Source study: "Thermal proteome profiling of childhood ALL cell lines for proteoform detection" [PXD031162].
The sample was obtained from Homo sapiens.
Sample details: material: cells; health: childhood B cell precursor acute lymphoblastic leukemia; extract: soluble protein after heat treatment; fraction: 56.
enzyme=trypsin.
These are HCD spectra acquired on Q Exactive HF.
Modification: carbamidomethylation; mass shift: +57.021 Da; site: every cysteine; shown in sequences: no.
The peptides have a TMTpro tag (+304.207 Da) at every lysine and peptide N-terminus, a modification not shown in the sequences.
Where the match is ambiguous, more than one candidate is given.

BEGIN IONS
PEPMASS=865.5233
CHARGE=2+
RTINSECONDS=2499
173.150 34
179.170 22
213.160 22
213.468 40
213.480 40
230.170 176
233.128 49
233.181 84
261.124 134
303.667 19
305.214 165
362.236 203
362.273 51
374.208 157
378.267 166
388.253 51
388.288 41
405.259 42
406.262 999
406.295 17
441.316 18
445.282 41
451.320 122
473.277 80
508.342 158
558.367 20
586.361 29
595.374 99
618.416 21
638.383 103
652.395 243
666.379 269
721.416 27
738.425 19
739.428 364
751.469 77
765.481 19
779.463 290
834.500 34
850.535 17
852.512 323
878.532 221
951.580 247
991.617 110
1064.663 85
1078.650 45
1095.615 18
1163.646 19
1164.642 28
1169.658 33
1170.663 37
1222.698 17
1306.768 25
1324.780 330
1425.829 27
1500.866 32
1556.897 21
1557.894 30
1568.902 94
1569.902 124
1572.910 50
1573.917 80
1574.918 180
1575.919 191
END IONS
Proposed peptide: TPYIVLSGSGK, 99%
Mods: only the fixed ones
Formula: C67[13C]14H134N14[15N]4O22
Error: +2.8 ppm
Explained intensity: 72%
Cleavages seen: 9 of 10
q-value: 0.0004
Protein: U4/U6.U5 tri-snRNP-associated protein 1 (SART1, O43290)
Taxon: Homo sapiens
Neutral mass: 1729.032 Da
Ion assignments: 451.320 (y1), 508.342 (y2), 595.374 (y3), 652.395 (y4), 739.428 (y5), 852.512 (y6), 951.580 (y7), 1064.663 (y8), 1324.780 (y10), 406.262 (b1), 666.379 (b3), 779.463 (b4), 878.532 (b5), 991.617 (b6), 1078.650 (b7), 1222.698 (b9), 721.416 (y5-H2O), 834.500 (y6-H2O), 1306.768 (y10-H2O), 378.267 (a1), 638.383 (a3), 751.469 (a4), 850.535 (a5), 213.160 (int(IV)), 233.128 (int(PY-CO)), 261.124 (int(PY)), 374.208 (int(PYI)), 473.277 (int(PYIV)), 586.361 (int(PYIVL)), 305.214 (tag ion)